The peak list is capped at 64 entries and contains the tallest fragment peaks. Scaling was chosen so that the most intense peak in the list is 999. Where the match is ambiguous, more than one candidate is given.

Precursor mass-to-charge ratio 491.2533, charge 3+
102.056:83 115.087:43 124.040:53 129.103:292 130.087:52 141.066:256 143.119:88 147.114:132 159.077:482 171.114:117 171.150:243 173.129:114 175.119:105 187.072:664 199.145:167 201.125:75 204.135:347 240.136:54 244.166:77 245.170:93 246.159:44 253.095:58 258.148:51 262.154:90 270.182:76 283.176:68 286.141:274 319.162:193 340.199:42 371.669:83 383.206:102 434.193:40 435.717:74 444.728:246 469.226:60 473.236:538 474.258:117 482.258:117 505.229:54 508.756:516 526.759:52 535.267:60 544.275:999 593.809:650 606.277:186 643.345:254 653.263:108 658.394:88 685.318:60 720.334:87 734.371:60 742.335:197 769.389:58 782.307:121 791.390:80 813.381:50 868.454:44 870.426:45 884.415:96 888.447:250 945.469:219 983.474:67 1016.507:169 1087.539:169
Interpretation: GEVVAAGPGKTADDGK
Match probability: 0.99
Also possible: nothing close
Modified residues: none; Precursor error: +4.5 ppm; Explained intensity: 75%; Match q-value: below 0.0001; Protein match: Co-chaperonin GroES (groES, Q72AL5); Protein positions: 38-53; Taxon: Nitratidesulfovibrio vulgaris; Observed mass: 1470.738 Da
Fragment matches:
544.275: y12^2
187.072: b2
593.809: y13^2
473.236: y10^2
508.756: y11^2
159.077: a2
204.135: y2
129.103: y1-18
286.141: b3
643.345: y14^2
888.447: y9
444.728: y9^2
171.150: internal VV-28
945.469: y10
319.162: y3
606.277: y6
1087.539: y12
1016.507: y11
199.145: internal VV
147.114: y1
171.114: internal VA
143.119: internal VA-28
102.056: Imm-E
791.390: y8
270.182: internal VVA
435.717: y9-18^2
283.176: internal PGK
535.267: y12-18^2
734.371: y7
505.229: y5
130.087: y1-17
258.148: a3
340.199: internal GPGK
434.193: y4

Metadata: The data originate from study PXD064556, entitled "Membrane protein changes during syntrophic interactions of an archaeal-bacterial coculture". Species in the dataset: Nitratidesulfovibrio vulgaris str. Hildenborough and Methanococcus maripaludis S2. Recorded for this sample: material: whole cells; medium: CCMA medium, anaerobic, 37 °C; time: stationary phase. Digestion of the proteins employed trypsin. The peptide ions were fragmented by HCD; the mass spectrometer was Orbitrap Exploris 480.